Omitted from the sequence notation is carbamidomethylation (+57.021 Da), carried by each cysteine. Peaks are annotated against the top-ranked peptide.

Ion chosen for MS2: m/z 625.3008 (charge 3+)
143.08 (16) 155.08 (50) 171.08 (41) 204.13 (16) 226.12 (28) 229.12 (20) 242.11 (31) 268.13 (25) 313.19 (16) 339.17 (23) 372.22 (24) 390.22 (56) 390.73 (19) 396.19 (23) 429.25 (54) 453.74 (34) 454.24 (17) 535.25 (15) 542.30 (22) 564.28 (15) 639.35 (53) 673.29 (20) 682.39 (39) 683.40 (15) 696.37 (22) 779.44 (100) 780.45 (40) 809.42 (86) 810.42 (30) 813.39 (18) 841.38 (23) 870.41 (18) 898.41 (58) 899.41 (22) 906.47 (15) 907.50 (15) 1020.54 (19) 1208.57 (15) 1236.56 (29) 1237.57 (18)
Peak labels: nothing assigned
Putative peptide: unknown
Observed mass: 1872.881 Da

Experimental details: The mass spectrometer used for acquisition was Q Exactive. The fragment scans are low resolution (about ±0.5 m/z).